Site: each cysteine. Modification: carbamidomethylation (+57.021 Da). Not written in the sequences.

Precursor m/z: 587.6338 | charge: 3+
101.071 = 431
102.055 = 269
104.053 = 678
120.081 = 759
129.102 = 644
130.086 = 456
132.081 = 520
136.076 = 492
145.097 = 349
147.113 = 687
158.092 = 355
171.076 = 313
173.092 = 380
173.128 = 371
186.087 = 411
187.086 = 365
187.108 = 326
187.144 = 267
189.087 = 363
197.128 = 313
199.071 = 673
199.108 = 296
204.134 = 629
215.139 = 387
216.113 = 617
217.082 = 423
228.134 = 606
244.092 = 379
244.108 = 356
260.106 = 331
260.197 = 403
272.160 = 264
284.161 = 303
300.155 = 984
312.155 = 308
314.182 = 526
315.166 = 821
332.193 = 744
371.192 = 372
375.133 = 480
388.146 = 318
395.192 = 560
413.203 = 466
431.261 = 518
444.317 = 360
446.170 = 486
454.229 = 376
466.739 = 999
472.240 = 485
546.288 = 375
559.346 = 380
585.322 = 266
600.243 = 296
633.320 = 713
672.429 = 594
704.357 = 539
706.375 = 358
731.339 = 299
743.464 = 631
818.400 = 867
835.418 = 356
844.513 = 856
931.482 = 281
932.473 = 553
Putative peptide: MQDAITAVINASDVQGK [99%]
Modifications: none
Theoretical neutral mass: 1759.8774 Da
Mass error: +1.2 ppm
Intensity explained: 41%
Bond coverage: 13 of 16
Protein: Allophycocyanin beta chain (apcB, P06113)
Location: 1-17
Species: Synechococcus sp.
Labelled peaks:
- int DAI, 300.155
- y_8, 818.400
- y_3-NH3, 315.166
- y_3, 332.193
- y_6, 633.320
- y_1, 147.113
- imm(M), 104.053
- y_1-H2O, 129.102
- y_2, 204.134
- y_7, 704.357
- y_3-H2O, 314.182
- y_4, 431.261
- b_4, 446.170
- b_3, 375.133
- y_1-NH3, 130.086
- imm(Q), 101.071
- y_5, 546.288
- b_2, 260.106
- y_2-NH3, 187.108
- int NASD, 388.146
- b_7, 731.339
- y_9, 931.482
- int TAV, 272.160

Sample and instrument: Sampled organism(s): Synechococcus elongatus PCC 7942 = FACHB-805. Proteolysis was carried out with trypsin. Instrument | Q Exactive.